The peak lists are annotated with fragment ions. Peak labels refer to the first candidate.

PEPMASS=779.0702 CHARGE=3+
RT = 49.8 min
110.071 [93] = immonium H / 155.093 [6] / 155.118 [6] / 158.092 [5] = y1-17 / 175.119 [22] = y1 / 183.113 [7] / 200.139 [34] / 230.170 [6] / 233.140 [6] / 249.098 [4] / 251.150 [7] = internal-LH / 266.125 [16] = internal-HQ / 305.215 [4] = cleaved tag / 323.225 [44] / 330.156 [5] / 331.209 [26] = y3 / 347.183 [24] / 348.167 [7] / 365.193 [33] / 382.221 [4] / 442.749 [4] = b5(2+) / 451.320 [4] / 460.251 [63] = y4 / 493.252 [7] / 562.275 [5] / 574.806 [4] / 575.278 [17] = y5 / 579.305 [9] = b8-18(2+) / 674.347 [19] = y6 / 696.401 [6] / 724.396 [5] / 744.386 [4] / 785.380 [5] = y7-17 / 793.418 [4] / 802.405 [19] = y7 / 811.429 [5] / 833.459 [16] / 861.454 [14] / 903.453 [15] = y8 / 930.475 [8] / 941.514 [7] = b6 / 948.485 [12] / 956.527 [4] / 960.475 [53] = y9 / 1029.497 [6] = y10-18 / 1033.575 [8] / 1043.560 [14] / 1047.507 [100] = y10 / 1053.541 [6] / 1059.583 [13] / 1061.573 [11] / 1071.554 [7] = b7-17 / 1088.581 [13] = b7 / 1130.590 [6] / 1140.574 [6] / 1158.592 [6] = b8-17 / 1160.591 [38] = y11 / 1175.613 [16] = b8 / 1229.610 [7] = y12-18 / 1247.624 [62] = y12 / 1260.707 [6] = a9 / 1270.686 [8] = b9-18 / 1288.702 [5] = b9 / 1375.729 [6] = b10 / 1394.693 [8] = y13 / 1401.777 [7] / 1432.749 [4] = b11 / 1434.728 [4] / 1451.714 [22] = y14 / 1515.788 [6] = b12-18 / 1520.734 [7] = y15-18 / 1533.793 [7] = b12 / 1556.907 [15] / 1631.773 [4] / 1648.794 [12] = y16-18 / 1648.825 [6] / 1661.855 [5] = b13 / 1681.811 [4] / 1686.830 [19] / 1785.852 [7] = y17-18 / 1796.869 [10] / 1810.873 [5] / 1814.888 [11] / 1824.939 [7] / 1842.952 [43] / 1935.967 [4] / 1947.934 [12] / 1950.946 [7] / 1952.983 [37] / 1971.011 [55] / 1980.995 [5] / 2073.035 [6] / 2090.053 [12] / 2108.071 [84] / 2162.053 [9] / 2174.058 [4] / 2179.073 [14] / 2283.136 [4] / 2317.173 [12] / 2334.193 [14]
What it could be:
1. (+304.21)-NLHQSGFSLSGTQVDEGVR, confident
Modifications: a TMTpro tag on the N-terminus
Calculated monoisotopic mass: 2334.1889 Da
Intensity explained: 49%
Backbone bonds with an ion: 13 of 18
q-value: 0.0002
Taxon: Rattus norvegicus
Neutral mass: 2334.189 Da
Residues whose order the peaks leave open: N1-S5, G17-V18

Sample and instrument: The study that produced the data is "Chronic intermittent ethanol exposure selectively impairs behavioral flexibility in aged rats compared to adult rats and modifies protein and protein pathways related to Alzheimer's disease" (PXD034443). The sample under study is from Rattus norvegicus. Conditions of this sample: material: hippocampus; time: young adult (8 weeks old at start); tmt mix: ethanol gavage and water gavage rats; fraction: 1. Protease for the digest: trypsin. For these measurements the instrument was Q Exactive HF.